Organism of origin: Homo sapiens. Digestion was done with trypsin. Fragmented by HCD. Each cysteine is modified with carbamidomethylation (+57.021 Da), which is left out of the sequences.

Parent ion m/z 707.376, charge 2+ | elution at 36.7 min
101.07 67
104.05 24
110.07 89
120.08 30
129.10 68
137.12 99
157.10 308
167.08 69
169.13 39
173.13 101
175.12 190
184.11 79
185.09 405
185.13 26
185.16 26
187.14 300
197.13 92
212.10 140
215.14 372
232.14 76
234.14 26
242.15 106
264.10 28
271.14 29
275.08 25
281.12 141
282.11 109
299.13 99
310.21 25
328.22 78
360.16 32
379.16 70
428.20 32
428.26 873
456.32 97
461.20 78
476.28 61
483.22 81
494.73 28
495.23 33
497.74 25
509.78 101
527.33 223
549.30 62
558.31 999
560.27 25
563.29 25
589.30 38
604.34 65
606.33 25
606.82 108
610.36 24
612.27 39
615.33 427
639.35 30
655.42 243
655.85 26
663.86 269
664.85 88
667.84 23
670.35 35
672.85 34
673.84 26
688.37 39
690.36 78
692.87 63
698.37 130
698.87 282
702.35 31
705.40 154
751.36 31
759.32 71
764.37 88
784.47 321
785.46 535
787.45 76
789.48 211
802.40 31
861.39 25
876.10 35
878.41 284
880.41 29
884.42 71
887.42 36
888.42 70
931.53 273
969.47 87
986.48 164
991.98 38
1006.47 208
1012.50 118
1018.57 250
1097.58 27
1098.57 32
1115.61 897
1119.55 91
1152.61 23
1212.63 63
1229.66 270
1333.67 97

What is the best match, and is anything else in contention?
  SPNPSFEKVPVGR, 99%

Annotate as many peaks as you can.
y1	175.12
y2	232.14
y4	428.26
y5	527.33
y6	655.42
y7	784.47
y8	931.53
y9	1018.57
y9++	509.78
y10	1115.61
y10++	558.31
y11	1229.66
y11++	615.33
y12++	663.86
b2	185.09
b3	299.13
b5	483.22
b7	759.32
b8	887.42
b9	986.48
y10-H2O++	549.30
y11-NH3	1212.63
y11-H2O++	606.33
y11-NH3++	606.82
b2-H2O	167.08
b3-H2O	281.12
b3-NH3	282.11
b4-NH3	379.16
b6-H2O	612.27
a2	157.10
a3	271.14
p-H2O++	698.37
p-NH3++	698.87
VP-CO internal	169.13
PN-CO internal	184.11
VP internal	197.13
PN internal	212.10
PSFE internal	461.20
PSFEK internal	589.30
PSFEKV internal	688.37
imm(F)	120.08

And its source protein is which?
ATP-dependent RNA helicase DHX29 (DHX29, Q7Z478), residues 394 to 406.

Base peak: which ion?
m/z 558.31 is labelled y10++, which refers to the last 10 residues (PSFEKVPVGR), charge 2+.

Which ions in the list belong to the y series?
y1, y2, y4, y5, y6, y7, y8, y9, y10, y11 and y12.

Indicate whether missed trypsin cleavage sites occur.
Missed cleavage count: 1; located after K8.